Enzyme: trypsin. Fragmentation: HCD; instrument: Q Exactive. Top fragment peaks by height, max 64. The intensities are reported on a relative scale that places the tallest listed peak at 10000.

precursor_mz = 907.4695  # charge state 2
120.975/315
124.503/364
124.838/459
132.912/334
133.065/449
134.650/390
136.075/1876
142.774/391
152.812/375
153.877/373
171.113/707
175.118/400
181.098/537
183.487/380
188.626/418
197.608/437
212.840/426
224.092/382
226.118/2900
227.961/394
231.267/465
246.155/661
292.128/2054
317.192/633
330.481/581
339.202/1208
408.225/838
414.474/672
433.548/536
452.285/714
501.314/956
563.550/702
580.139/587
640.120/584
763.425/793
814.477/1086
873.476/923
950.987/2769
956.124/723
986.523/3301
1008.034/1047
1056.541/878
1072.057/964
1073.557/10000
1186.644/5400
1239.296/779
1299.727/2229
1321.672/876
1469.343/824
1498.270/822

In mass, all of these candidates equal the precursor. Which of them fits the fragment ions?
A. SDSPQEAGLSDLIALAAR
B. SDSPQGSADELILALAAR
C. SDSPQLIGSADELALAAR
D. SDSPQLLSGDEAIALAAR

D
In terms of matched b and y ions, the counts are 5 for A, 5 for B, 7 for C and 9 for D.

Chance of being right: 99%
Ion assignments: 175.118 -> y1, 246.155 -> y2, 317.192 -> y3, 501.314 -> y5, 814.477 -> y8, 986.523 -> y10, 1073.557 -> y11, 1186.644 -> y12, 1299.727 -> y13, 226.118 -> int(PQ), 339.202 -> int(PQL), 452.285 -> int(PQLL)